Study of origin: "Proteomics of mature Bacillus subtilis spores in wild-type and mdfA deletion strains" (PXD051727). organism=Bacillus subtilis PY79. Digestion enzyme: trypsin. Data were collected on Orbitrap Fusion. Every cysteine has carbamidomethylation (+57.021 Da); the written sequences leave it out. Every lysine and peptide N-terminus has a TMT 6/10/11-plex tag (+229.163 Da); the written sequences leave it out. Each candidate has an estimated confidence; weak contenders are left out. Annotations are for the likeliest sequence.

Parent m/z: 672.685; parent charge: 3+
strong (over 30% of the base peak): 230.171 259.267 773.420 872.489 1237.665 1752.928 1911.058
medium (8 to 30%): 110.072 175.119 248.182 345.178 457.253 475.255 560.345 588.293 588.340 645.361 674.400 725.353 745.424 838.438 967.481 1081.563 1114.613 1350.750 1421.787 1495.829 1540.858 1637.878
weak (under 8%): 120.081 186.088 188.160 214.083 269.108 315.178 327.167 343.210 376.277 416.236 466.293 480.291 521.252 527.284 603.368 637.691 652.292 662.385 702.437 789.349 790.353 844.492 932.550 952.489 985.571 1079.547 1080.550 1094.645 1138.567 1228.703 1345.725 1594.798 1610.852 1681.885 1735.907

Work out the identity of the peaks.
y1 +R 175.12, y5 521.25, y6 +M 652.29, y7 +H 789.35, b2 +MN 475.26, b3 +I 588.34, b4 +G 645.36, b5 +Q 773.42, b6 +V 872.49, b7 +L 985.57, b8 +E 1114.61, y5-CH4SO 457.25, y6-CH4SO 588.29, y7-CH4SO 725.35, y8-CH4SO 838.44, y9-CH4SO 967.48, a3 560.35, a5 745.42, a6 844.49, immonium H 110.07, tag ion 230.17

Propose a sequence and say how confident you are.
MNIGQVLELHMGM[Oxidation]AAR
Confidence: 0.95